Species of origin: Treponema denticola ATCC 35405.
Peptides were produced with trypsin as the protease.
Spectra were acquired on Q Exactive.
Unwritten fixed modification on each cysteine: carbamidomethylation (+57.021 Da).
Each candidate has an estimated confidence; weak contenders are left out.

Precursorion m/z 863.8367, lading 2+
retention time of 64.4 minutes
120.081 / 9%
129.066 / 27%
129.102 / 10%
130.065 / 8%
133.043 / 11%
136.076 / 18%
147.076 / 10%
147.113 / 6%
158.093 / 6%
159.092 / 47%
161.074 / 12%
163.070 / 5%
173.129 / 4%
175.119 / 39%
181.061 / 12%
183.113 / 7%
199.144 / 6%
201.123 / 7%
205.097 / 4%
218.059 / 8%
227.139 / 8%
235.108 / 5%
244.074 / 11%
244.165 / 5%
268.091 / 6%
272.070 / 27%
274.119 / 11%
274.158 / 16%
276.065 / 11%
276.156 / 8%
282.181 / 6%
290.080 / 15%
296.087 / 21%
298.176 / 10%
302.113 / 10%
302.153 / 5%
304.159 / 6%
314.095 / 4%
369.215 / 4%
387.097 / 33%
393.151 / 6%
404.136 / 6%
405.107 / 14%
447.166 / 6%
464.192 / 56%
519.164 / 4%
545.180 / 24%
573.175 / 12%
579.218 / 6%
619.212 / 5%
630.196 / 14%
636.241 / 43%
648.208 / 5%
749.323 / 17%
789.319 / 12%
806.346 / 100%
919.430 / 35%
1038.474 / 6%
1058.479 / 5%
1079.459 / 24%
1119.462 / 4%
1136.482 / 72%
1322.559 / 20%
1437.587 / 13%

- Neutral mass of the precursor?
  From (m/z − 1.00728) × 2 we get 1725.659 Da.

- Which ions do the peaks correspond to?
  {"y1": 175.119, "y2": 304.159, "y3": 464.192, "y4": 579.218, "y5": 636.241, "y6": 749.323, "y7": 806.346, "y8": 919.430, "y9": 1079.459, "y10": 1136.482, "y11": 1322.559, "y12": 1437.587, "b2": 290.080, "b3": 405.107, "b5": 648.208, "y1-NH3": 158.093, "y3-NH3": 447.166, "y5-NH3": 619.212, "y7-NH3": 789.319, "y10-NH3": 1119.462, "b2-H2O": 272.070, "b3-H2O": 387.097, "b4-H2O": 573.175, "b5-H2O": 630.196, "internal GC": 218.059, "internal DW-CO": 274.119, "internal CD": 276.065, "internal DW": 302.113, "internal WGC": 404.136, "internal CDWG": 519.164, "immonium C(cam)": 133.043, "immonium W": 159.092}

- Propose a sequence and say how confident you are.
    ECDWGCIGLGDCER - confident

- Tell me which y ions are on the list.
  y1, y2, y3, y4, y5, y6, y7, y8, y9, y10, y11 and y12.

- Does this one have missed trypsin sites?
  None present.

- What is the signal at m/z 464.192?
  Identity of m/z 464.192: y3 - the last 3 residues (CER), charge 1+.